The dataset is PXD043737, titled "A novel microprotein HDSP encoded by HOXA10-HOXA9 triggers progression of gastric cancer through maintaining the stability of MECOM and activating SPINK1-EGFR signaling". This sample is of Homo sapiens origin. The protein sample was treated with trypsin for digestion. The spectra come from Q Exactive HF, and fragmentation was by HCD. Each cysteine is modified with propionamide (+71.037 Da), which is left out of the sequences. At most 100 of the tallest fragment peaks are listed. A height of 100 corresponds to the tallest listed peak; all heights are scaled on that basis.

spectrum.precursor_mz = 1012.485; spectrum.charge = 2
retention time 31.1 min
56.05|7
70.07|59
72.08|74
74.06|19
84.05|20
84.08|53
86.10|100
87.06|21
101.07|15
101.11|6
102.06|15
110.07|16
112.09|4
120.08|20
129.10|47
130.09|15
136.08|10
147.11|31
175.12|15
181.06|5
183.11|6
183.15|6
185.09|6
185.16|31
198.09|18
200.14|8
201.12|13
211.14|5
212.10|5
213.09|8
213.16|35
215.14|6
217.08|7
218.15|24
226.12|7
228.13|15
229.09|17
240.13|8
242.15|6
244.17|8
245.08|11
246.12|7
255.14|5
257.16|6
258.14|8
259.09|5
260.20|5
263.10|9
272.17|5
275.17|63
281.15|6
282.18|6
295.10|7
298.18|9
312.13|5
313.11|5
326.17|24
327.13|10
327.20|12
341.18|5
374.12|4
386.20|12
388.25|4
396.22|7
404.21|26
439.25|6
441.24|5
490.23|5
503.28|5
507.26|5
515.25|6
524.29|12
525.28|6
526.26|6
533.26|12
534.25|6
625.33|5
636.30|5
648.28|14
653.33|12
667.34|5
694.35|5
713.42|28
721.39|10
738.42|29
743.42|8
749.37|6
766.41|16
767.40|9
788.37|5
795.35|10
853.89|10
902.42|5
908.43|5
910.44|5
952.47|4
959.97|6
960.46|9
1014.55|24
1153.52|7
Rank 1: PVEEVKYM[Oxidation]KNGAEEEQK [doubtful] / KPSQADM[Oxidation]LHSKHDEEQK [doubtful]
More than one sequence is compatible with the scan.
Measured neutral mass: 2022.955 Da
Peaks accounted for, taking the likeliest candidate:
70.07 imm P
72.08 imm V
84.05 imm E-H2O
84.08 imm K-NH3
87.06 imm N
101.07 imm Q
101.11 imm K
102.06 imm E
129.10 y1-H2O
130.09 y1-NH3
136.08 imm Y
147.11 y1
257.16 y2-H2O
258.14 y2-NH3
275.17 y2
298.18 a3
326.17 b3
386.20 y3-H2O
404.21 y3
515.25 y4-H2O
533.26 y4